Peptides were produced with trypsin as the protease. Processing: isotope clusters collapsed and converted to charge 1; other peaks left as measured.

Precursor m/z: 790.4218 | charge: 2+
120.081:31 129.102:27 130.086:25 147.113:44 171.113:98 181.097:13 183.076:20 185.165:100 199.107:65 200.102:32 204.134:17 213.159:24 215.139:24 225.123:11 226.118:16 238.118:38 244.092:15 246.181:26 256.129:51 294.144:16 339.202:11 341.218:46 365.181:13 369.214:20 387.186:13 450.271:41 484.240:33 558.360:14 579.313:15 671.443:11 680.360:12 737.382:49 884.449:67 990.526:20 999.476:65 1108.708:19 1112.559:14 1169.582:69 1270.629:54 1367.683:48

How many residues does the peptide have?
It contains 15 residues.

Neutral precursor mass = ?
First m/z − 1.00728, then × 2: 1578.829 Da.

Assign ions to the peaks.
y1 +K = 147.113 | y2 +V = 246.181 | y4 +GF = 450.271 | y5 +E = 579.313 | y6 +T = 680.360 | y7 +G = 737.382 | y8 +F = 884.449 | y9 +D = 999.476 | y10 +L = 1112.559 | y11 +G = 1169.582 | y12 +T = 1270.629 | y13 +P = 1367.683 | b2 +LV = 213.159 | y1-H2O = 129.102 | y1-NH3 = 130.086 | a2 = 185.165 | int(GL) = 171.113 | int(PT-H2O) = 181.097 | int(PT) = 199.107 | int(PTG-H2O) = 238.118 | int(PTG) = 256.129 | int(PTGL) = 369.214 | int(TGLD) = 387.186 | int(PTGLD) = 484.240 | imm. F = 120.081

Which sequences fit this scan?
LVPTGLDFGTEGFVK, 0.99

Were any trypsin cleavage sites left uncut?
Zero missed sites.